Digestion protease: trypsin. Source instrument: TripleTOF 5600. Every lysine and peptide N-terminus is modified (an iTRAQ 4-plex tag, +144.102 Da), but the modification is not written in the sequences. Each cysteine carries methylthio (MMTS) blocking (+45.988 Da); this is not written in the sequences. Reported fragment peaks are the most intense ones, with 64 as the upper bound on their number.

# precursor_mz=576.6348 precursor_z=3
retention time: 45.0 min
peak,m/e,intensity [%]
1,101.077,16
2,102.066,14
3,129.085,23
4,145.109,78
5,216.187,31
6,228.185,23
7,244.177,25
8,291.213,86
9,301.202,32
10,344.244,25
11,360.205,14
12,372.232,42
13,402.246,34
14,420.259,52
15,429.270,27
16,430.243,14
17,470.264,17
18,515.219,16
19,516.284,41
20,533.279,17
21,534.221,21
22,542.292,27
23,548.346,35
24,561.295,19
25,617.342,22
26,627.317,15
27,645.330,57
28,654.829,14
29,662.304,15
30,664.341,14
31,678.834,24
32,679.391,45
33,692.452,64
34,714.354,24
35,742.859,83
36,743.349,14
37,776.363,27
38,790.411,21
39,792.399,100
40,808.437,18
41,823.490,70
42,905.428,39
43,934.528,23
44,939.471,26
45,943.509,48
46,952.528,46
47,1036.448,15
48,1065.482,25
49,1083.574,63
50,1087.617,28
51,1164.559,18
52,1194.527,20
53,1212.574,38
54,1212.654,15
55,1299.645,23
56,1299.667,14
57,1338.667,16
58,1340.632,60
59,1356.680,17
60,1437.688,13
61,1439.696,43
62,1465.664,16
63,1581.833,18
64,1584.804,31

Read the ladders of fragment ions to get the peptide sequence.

The precursor m/z of 576.6348 at charge 3+ translates to a neutral mass of 1726.883 Da.

y series, reading in from the C-terminus, initial value water plus a proton (19.018):
y1 291.213: +272.195 = K(+144.10)
y2 420.259: +129.046 = E
y3 692.452: +272.193 = K(+144.10)
y4 823.490: +131.038 = M
y5 952.528: +129.038 = E
y6 1083.574: +131.046 = M
y8 1299.645: +216.071 = a gap that could be D + T, or E + S
y9 1356.680: +57.035 = G
Step from the last y ion to MH+: 371.21 = a gap that could be L/I + N, or Q + V, after taking off the terminal +144.10

Stepping through the b ions from the N-terminus, beginning from a proton (1.007):
b1 244.177: +243.170 = V with the terminal +144.10
b2 301.202: +57.025 = G
b3 372.232: +71.030 = A
b5 516.284: +144.052 = a gap that could be G + S
b6 645.330: +129.046 = E
b7 776.363: +131.033 = M
b9 1036.448: +260.085 = a gap that could be E + M
b11 1437.688: +401.240 = a gap that could be E + K(+144.10)
From the final b ion to the full peptide (MH+, water subtracted): 272.19 = K(+144.10)

b 516.284 plus y 1299.645 differs from the neutral mass plus two protons by 87.03 = S

The match is VGAGSEMEMKEK (calculated mass 1726.896 Da).

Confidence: 0.99
Fragment assignments: 291.213 [y1], 420.259 [y2], 692.452 [y3], 823.490 [y4], 952.528 [y5], 1083.574 [y6], 542.292 [y6(2+)], 1299.645 [y8], 1356.680 [y9], 678.834 [y9(2+)], 714.354 [y10(2+)], 742.859 [y11(2+)], 244.177 [b1], 301.202 [b2], 372.232 [b3], 516.284 [b5], 645.330 [b6], 776.363 [b7], 905.428 [b8], 1036.448 [b9], 654.829 [b10(2+)], 1437.688 [b11], 402.246 [y2-18], 934.528 [y5-18], 533.279 [y6-18(2+)], 1338.667 [y9-18], 627.317 [b6-18], 216.187 [a1], 344.244 [a3], 145.109 [whole tag]